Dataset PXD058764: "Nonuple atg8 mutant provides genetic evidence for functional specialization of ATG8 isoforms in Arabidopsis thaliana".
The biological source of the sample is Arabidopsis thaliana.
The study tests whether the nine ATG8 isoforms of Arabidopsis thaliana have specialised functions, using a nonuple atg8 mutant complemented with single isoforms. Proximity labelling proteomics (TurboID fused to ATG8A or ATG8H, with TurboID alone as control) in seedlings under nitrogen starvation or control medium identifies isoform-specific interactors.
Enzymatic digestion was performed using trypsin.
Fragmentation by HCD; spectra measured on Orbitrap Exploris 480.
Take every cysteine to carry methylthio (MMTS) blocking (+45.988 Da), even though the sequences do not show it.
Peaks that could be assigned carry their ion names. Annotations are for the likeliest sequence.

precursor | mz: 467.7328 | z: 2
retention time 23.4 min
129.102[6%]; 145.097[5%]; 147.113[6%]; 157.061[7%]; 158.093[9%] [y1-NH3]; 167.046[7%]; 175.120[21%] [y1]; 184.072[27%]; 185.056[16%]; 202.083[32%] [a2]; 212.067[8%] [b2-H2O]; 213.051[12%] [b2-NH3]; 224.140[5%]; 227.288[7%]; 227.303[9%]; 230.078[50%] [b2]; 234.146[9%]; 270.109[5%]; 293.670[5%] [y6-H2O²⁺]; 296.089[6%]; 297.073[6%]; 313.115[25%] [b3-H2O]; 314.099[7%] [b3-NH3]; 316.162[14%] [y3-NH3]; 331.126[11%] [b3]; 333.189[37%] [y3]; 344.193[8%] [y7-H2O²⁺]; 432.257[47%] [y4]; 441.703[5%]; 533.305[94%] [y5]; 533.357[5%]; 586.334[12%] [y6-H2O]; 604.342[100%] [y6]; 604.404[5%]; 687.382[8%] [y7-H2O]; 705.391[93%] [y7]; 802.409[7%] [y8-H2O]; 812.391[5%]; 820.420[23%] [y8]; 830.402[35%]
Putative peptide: NDTATVSAR
Assignment confidence: 99%
Lower-ranked matches: none in contention
Monoisotopic mass: 933.4516 Da | Error: -0.6 ppm | Bonds covered: 7 of 8 | Observed mass: 933.451 Da | Stretches of unproven order: S7-A8